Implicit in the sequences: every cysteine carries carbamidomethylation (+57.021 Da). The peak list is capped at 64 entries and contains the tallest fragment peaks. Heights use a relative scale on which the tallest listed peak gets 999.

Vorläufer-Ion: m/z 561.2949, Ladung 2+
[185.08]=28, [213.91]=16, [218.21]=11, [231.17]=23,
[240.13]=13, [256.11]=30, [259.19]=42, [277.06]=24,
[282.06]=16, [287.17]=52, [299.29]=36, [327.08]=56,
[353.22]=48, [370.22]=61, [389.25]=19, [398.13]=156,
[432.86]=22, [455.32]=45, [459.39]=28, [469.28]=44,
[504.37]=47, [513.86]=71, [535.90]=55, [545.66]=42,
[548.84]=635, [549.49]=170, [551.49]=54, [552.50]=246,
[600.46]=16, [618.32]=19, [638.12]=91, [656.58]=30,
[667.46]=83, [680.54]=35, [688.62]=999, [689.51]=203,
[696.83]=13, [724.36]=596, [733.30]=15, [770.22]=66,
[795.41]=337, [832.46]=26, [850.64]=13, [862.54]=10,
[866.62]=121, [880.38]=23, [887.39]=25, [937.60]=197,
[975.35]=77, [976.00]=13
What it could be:
1) ALAAAGYDVE(+14.02)K (0.90)
Modified residues: methylation on E10; Elemental formula: C50H80N12O17; Precursor error: -1.1 ppm; Bonds covered: 9 of 10; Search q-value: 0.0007; Order taken from the database: A1-L2
Peak annotations:
y6: 724.36
y7: 795.41
p-H2O 2+: 552.50
y9: 937.60
b5: 398.13
y8: 866.62
y5: 667.46
b10: 975.35
a5: 370.22
b4: 327.08
y4: 504.37
b6: 455.32
y9 2+: 469.28
a4: 299.29
b3: 256.11
b2: 185.08
b9: 832.46
y3: 389.25
b7: 618.32

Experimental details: Derived from Homo sapiens. Experimental condition: strain: MCF-7; material: cells; extract: immunoprecipitate, in-gel trypsin digest. Enzyme: trypsin. Fragment m/z values are accurate only to about 0.5.